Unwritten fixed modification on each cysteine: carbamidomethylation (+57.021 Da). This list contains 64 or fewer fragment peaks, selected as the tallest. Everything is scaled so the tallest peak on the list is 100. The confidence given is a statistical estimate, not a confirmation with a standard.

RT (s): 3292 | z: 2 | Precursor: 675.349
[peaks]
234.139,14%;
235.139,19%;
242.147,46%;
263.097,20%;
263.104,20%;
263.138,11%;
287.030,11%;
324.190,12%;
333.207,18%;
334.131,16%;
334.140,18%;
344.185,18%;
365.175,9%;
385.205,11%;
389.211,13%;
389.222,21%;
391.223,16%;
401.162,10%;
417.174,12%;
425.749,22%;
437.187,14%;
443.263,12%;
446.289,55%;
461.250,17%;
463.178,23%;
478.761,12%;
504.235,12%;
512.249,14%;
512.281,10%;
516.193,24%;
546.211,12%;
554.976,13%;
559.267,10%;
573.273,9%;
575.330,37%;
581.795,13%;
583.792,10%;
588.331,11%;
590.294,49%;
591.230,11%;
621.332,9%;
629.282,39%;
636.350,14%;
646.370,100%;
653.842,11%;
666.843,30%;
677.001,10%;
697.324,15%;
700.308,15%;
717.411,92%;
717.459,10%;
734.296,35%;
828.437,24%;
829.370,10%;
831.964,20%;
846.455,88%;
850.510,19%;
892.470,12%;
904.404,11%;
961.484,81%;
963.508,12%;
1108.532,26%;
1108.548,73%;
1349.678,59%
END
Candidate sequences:
1) GIAFDEAAEIVSK [0.99]
PTMs: none; Formula: C60H96N14O21; Bonds covered: 9 of 12
Identified fragments: y3 (333.207) | y4 (446.289) | y5 (575.330) | y6 (646.370) | y7 (717.411) | y8 (846.455) | y9 (961.484) | y10 (1108.548) | y11 2+ (590.294) | b3 (242.147) | b4 (389.222) | b5 (504.235) | b9 (904.404) | y8-H2O (828.437) | y11-NH3 2+ (581.795) | prec-NH3 2+ (666.843) | FD internal (263.104) | AFD internal (334.140) | AAEI internal (385.205) | EAAE internal (401.162) | AFDE internal (463.178)

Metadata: Proteins were cut into peptides with trypsin.